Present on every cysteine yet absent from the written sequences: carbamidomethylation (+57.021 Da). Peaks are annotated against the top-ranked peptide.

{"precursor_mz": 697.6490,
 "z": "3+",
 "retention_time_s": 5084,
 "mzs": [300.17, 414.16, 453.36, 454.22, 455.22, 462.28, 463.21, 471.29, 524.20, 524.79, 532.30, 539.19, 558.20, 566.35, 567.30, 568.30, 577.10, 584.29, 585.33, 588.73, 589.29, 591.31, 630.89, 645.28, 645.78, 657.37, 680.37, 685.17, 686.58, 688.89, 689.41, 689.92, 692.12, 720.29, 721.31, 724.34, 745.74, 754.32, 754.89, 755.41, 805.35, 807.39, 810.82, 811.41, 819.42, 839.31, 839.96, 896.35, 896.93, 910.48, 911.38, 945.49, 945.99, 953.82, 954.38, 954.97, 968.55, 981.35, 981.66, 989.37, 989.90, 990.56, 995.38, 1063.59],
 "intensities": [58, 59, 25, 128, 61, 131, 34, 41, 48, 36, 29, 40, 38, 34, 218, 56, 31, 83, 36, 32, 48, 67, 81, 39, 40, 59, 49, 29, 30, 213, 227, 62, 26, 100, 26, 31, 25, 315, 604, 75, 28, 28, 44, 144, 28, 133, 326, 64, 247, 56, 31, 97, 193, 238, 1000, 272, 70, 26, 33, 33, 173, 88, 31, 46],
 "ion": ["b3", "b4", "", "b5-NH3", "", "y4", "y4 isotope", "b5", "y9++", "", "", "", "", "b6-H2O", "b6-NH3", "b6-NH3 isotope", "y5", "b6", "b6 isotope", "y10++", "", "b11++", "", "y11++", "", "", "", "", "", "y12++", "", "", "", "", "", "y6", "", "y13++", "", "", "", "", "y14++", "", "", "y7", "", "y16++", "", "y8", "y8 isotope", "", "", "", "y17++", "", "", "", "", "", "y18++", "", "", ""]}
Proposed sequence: LADNGIMSIEHADFDGTER, 0.99
PTMs: none | Chemical formula: C87H135N25O33S | Theoretical neutral mass: 2089.9375 Da | Error: -5.9 ppm | Explained intensity: 46% | Species: Prymnesium parvum

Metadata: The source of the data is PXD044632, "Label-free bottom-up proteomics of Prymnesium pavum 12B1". This sample is of Prymnesium parvum origin. Recorded for this sample: strain: 12B1; material: lyophilized cell pellet; extract: tryptic peptides (urea/SDS lysate). The protease here was trypsin. Instrument: Orbitrap Fusion (fragmentation by CID). Fragments were measured at unit resolution, so match them within 0.5 m/z.